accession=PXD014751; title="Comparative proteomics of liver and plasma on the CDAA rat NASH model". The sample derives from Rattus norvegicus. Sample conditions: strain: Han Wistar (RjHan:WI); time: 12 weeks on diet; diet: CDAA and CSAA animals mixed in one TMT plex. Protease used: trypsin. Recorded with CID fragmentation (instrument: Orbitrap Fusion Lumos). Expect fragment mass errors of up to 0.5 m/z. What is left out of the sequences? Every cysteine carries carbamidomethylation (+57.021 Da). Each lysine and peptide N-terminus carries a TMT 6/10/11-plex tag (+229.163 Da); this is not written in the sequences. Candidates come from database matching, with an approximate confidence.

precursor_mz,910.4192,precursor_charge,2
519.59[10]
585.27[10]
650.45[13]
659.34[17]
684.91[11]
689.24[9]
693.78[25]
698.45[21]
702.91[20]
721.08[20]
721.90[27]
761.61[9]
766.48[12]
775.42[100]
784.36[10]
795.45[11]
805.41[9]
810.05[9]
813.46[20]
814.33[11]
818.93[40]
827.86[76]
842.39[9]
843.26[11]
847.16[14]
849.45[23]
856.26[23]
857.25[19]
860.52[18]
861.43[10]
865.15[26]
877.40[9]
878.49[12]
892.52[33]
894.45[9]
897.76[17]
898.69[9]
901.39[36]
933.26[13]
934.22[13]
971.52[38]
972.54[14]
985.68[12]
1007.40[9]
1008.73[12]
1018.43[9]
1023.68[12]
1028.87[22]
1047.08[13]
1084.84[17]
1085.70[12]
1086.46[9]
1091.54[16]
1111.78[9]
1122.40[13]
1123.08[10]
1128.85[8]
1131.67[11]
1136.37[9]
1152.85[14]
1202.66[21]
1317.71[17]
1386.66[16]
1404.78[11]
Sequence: LQNLDGTCADSYSF
Match probability: 99%
Chemical formula: C75[13C]4H119N18[15N]O28S
Calculated monoisotopic mass: 1818.8297 Da
Intensity explained: 26%
Bonds covered: 8 of 13
Neutral mass: 1818.824 Da
Assigned peaks: 585.27 b3 | 689.24 y6 | 698.45 b4 | 795.45 b5-H2O | 813.46 b5 | 814.33 b5 isotope | 849.45 y7 | 901.39 precursor-H2O(2+) | 971.52 b7 | 972.54 b7 isotope | 1007.40 y9 | 1122.40 y10 | 1131.67 b8 | 1202.66 b9 | 1317.71 b10 | 1386.66 b11-H2O | 1404.78 b11